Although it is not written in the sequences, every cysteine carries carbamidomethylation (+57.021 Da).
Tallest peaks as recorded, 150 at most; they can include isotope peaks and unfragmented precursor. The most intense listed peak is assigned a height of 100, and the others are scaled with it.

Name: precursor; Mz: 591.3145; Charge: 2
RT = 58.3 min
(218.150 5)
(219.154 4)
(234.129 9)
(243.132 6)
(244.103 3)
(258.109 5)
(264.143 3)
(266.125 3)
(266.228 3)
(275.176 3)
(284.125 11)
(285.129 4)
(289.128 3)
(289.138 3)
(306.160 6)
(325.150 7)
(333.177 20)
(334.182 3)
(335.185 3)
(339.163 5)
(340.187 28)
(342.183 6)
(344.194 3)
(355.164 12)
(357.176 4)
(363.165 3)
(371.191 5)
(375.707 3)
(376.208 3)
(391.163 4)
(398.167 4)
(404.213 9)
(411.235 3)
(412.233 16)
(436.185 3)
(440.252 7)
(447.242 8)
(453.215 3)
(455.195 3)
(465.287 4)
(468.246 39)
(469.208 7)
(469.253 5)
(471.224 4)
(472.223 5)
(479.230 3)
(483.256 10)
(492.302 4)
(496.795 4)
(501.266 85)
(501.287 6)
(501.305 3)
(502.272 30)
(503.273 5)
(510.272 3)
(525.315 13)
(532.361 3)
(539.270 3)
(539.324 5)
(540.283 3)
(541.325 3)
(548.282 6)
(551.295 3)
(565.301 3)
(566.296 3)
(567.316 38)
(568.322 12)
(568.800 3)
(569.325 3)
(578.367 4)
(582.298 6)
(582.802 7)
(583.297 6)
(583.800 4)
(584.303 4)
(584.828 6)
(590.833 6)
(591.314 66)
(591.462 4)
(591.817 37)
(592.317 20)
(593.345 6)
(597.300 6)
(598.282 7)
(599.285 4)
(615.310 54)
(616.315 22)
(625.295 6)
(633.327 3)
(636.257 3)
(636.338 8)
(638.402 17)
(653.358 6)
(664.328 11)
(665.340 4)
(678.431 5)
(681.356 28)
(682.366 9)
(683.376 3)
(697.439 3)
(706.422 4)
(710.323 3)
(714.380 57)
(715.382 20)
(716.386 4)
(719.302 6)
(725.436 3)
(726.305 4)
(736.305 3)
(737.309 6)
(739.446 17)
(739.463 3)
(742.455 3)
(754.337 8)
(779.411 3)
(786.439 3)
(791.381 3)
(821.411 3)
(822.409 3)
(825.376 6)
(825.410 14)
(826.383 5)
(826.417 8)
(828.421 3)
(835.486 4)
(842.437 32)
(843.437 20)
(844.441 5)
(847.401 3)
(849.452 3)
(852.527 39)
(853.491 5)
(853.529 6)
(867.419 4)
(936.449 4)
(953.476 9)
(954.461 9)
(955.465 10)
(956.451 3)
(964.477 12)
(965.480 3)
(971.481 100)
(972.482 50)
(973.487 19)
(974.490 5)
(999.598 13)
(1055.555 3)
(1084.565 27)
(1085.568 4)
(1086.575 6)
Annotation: y2 +AK at 218.15 | y3 +D at 333.18 | y4 +A at 404.21 | y5 +P at 501.27 | y6 +N at 615.31 | y7 +V at 714.38 | y8 +Q at 842.44 | y9 +E at 971.48 | y10 +I at 1084.57 | b3 +PIE at 340.19 | b4 +Q at 468.25 | b5 +V at 567.32 | b6 +N at 681.36 | b8 +PA at 849.45 | b9 +D at 964.48 | y5-H2O at 483.26 | y6-H2O at 597.30 | y6-NH3 at 598.28 | y8-NH3 at 825.41 | y9-H2O at 953.48 | y9-NH3 at 954.46 | b6-NH3 at 664.33 | a4 at 440.25 | a6 at 653.36 | prec-NH3^2 at 582.80 | prec^2 at 591.31 | EQ internal at 258.11 | PAD internal at 284.13 | PADA internal at 355.16 | EQV internal at 357.18 | IEQ internal at 371.19 | NPAD internal at 398.17 | EQVN internal at 471.22 | PAD internal+i at 285.13 | y3+i at 334.18 | b4+i at 469.25 | y5+i at 502.27 | y5+2i at 503.27 | b5+i at 568.32 | b5+2i at 569.33 | prec^2+i at 591.82 | prec^2+2i at 592.32 | y6-NH3+i at 599.29 | y6+i at 616.32 | y7+i at 715.38 | y7+2i at 716.39 | y8-NH3+i at 826.42 | y8+i at 843.44 | y8+2i at 844.44 | y9-NH3+i at 955.47 | b9+i at 965.48 | y9+i at 972.48 | y9+2i at 973.49 | y9+3i at 974.49 | y10+i at 1085.57
Candidate: PIEQVNPADAK 99%
PTMs: none
Calculated mass: 1180.6088 Da
Intensity explained: 68%
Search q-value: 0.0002
Precursor neutral mass: 1180.614 Da
Residues whose order the peaks leave open: A10-K11

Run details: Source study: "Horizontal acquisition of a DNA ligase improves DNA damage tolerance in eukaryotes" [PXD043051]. This one is from Adineta vaga. The sample: material: whole animal soluble protein extract. Protease: trypsin. MS instrument: timsTOF Pro.